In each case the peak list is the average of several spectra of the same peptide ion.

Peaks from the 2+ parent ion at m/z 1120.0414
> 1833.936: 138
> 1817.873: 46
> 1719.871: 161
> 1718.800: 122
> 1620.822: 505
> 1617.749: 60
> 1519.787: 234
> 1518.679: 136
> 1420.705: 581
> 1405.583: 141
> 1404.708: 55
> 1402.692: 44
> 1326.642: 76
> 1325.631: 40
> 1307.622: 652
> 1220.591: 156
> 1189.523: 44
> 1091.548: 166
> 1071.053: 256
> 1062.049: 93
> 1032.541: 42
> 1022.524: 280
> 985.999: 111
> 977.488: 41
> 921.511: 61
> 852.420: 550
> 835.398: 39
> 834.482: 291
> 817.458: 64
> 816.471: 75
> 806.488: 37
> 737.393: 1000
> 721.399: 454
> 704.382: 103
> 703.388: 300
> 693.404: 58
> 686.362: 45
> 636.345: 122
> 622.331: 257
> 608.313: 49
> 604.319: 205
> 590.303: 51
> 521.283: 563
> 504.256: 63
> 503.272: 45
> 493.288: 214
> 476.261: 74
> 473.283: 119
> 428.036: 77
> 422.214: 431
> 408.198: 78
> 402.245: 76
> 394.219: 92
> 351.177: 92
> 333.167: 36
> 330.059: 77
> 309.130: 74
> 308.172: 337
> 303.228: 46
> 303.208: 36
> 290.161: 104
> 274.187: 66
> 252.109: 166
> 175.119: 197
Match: LGHNVTVISES(ph)GIN(deam)TYAQVR (almost certain)
PTMs: phosphorylation on S11 and deamidation on N14
Elemental formula: C93H152N27O35P
Calculated mass: 2238.0682 Da
Matched intensity: 90%
Bond coverage: 16 of 19
Protein: Tryptophan biosynthesis protein TrpCF (trpC, P00909)
Taxon: Escherichia coli
Order not fixed by the main ion series: L1-H3, G12-I13
Interpreted peaks:
> 1833.936: 138 "y17-H3PO4+"
> 1817.873: 46 "y16+"
> 1719.871: 161 "unknown"
> 1718.800: 122 "y15+"
> 1620.822: 505 "y15-H3PO4+"
> 1617.749: 60 "y14+"
> 1519.787: 234 "y14-H3PO4+"
> 1518.679: 136 "y13+"
> 1420.705: 581 "y13-H3PO4+"
> 1405.583: 141 "unknown"
> 1404.708: 55 "b14-H3PO4+"
> 1402.692: 44 "unknown"
> 1326.642: 76 "unknown"
> 1325.631: 40 "unknown"
> 1307.622: 652 "y12-H3PO4+"
> 1220.591: 156 "y11-H3PO4+"
> 1189.523: 44 "y10+"
> 1091.548: 166 "y10-H3PO4+"
> 1071.053: 256 "prec-H3PO4++"
> 1062.049: 93 "unknown"
> 1032.541: 42 "b10-H2O+"
> 1022.524: 280 "y9+"
> 985.999: 111 "y18-H3PO4++"
> 977.488: 41 "unknown"
> 921.511: 61 "b9+"
> 852.420: 550 "y7+"
> 835.398: 39 "y7-NH3+"
> 834.482: 291 "b8+"
> 817.458: 64 "b8-NH3+"
> 816.471: 75 "b8-H2O+"
> 806.488: 37 "a8+"
> 737.393: 1000 "y6+"
> 721.399: 454 "b7+"
> 704.382: 103 "b7-H2O+ isotope"
> 703.388: 300 "b7-H2O+"
> 693.404: 58 "a7+"
> 686.362: 45 "unknown"
> 636.345: 122 "y5+"
> 622.331: 257 "b6+"
> 608.313: 49 "unknown"
> 604.319: 205 "b6-H2O+"
> 590.303: 51 "unknown"
> 521.283: 563 "b5+"
> 504.256: 63 "b5-NH3+"
> 503.272: 45 "b5-H2O+"
> 493.288: 214 "a5+"
> 476.261: 74 "unknown"
> 473.283: 119 "y4+"
> 428.036: 77 "unknown"
> 422.214: 431 "b4+"
> 408.198: 78 "GHNV internal"
> 402.245: 76 "y3+"
> 394.219: 92 "a4+"
> 351.177: 92 "HNV internal"
> 333.167: 36 "unknown"
> 330.059: 77 "unknown"
> 309.130: 74 "GHN internal"
> 308.172: 337 "b3+"
> 303.228: 46 "unknown"
> 303.208: 36 "unknown"
> 290.161: 104 "b3-H2O+"
> 274.187: 66 "y2+"
> 252.109: 166 "HN internal"
> 175.119: 197 "y1+"

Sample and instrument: Organism: Escherichia coli. Fragmented using HCD.